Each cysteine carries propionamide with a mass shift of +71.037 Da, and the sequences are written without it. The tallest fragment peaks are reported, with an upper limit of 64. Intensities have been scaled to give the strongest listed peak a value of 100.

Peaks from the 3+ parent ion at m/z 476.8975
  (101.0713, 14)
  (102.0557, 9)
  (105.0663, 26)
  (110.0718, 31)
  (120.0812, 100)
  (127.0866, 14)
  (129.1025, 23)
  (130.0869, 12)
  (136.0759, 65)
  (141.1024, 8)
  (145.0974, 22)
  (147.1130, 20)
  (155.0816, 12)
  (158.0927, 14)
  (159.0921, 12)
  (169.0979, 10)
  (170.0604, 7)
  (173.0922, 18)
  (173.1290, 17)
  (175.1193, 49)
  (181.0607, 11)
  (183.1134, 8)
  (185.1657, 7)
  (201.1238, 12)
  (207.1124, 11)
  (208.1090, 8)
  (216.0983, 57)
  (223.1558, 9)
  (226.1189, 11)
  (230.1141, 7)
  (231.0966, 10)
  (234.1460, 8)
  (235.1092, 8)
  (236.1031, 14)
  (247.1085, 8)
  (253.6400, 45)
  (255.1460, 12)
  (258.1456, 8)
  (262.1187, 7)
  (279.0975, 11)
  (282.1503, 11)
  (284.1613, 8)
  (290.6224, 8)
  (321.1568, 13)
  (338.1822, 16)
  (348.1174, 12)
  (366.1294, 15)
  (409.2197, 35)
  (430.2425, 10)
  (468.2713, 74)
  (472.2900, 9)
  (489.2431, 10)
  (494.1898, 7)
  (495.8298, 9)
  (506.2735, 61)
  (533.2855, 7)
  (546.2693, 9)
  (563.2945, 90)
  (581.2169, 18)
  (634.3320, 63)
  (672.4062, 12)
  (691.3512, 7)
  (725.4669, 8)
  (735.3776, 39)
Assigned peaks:
101.0713 → Q immonium
127.0866 → int GP-CO
136.0759 → Y immonium
141.1024 → int PA-CO
145.0974 → int TA-CO
155.0816 → int GP
158.0927 → y1-NH3
169.0979 → int PA
173.0922 → int TA
173.1290 → int SI-CO
175.1193 → y1
183.1134 → int SI-H2O
201.1238 → int SI
207.1124 → int AY-CO
216.0983 → b2
226.1189 → int AGP
230.1141 → int TAG
235.1092 → int AY
253.6400 → y4^2
279.0975 → int YD
282.1503 → y5^2
321.1568 → y2-NH3
338.1822 → y2
348.1174 → int YDS-H2O
366.1294 → int YDS
409.2197 → y3
489.2431 → y4-NH3
494.1898 → b4
506.2735 → y4
546.2693 → y5-NH3
563.2945 → y5
581.2169 → b5
634.3320 → y6
735.3776 → y7
Interpretation: SQYDSITAGPAYR
Probability correct: 0.99
Modified residues: none; Formula: C62H93N17O22; Theoretical neutral mass: 1427.6681 Da; Mass error: +1.8 ppm; Matched intensity: 62%; Backbone bonds with an ion: 10 of 12

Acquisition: Proteins were proteolysed with trypsin. Instrument for these spectra: Q Exactive.